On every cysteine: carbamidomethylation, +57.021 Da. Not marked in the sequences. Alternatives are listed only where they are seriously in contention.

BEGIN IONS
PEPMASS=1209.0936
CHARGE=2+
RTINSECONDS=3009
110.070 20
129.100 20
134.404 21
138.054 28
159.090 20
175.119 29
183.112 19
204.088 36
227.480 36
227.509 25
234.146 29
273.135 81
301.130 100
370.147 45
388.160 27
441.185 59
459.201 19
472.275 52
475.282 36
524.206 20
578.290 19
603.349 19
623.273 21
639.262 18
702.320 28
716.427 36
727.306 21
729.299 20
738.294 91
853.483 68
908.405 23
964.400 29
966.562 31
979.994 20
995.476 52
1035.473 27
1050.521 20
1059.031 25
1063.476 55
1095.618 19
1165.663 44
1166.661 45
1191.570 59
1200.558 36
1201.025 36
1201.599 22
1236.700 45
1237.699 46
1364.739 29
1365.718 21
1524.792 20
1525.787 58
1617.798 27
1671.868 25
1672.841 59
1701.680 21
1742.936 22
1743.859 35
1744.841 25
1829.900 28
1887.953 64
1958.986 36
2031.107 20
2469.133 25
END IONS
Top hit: NWSAAGSAFCQAAQ(deam)LHLQLQSK, 0.98
Mods: deamidation on Q14 | Calculated monoisotopic mass: 2416.1594 Da | Share of listed intensity explained: 48% | Backbone bonds with an ion: 16 of 21 | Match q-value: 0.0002 | Species: Bos taurus
Explained peaks:
| m/z | ion |
|---|---|
| 234.146 | y2 |
| 475.282 | y4 |
| 603.349 | y5 |
| 716.427 | y6 |
| 853.483 | y7 |
| 966.562 | y8 |
| 1095.618 | y9 |
| 1166.661 | y10 |
| 1237.699 | y11 |
| 1525.787 | y13 |
| 1672.841 | y14 |
| 1743.859 | y15 |
| 1887.953 | y17 |
| 1958.986 | y18 |
| 979.994 | y18^2 |
| 1059.031 | y20^2 |
| 301.130 | b2 |
| 388.160 | b3 |
| 459.201 | b4 |
| 1050.521 | y20-17^2 |
| 370.147 | b3-18 |
| 441.185 | b4-18 |
| 727.306 | b8-18 |
| 273.135 | a2 |
| 1200.558 | parent-17^2 |
| 110.070 | imm H |
| 159.090 | imm W |

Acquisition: Sample source (organism): Bos taurus. Recorded for this sample: strain: Holstein; material: rumen epithelium. Enzymatic digestion was performed using trypsin. Fragment spectra were generated by HCD and measured on Q Exactive HF.